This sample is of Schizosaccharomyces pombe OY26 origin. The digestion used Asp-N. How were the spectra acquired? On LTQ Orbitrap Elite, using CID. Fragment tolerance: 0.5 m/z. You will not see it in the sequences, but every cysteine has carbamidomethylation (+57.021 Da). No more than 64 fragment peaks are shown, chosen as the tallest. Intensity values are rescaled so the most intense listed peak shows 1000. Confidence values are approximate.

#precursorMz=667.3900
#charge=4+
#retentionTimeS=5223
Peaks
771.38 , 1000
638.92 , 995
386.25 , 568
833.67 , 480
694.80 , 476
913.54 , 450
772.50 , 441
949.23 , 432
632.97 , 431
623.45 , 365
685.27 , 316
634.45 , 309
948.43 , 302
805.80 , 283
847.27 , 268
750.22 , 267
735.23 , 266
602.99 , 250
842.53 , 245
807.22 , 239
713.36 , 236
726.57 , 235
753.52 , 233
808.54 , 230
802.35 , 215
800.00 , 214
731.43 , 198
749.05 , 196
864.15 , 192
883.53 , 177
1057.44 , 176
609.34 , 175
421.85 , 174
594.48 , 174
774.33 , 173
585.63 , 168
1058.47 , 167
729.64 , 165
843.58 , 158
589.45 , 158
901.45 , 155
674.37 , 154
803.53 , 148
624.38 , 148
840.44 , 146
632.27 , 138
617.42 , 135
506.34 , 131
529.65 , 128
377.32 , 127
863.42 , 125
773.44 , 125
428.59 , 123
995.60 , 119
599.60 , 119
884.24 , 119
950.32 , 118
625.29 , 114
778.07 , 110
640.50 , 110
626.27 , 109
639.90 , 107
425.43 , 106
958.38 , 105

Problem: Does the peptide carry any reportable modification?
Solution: Modifications to report: none.

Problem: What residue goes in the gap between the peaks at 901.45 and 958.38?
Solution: The separation is 56.93, consistent with glycine (G) at residue mass 57.02.

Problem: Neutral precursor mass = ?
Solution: The calculation (m/z − 1.00728) × 4 returns 2665.531 Da.

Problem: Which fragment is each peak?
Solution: y6 (617.42); y7 +G (674.37); y8 +P (771.38); y9 +A (842.53); y15++ (749.05); y16++ +I (805.80); b5 (632.27); b7 +VA (802.35); b8 +V (901.45); b9 +G (958.38); b10 +V (1057.44); b14++ (735.23); b16++ +EK (863.42); b18++ +VA (948.43); b18+++ (632.97); b6-H2O (713.36); y8++ or b3-NH3 (386.25); b13++ or y14++ (685.27); b23+++ or a7 (774.33); y18++ or b8-H2O (883.53); y8 13C (772.50); y9 13C (843.58)

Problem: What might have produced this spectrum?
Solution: DMRQTVAVGVIKAVEKVAPGAAKVTK
Certainty: confident

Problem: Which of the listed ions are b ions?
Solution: b5, b7, b8, b9, b10, b14, b16 and b18.

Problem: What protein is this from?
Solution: Elongation factor 1-alpha-A (tef101, P0CT53), residues 426 to 451; number of other genes with the same peptide: 1.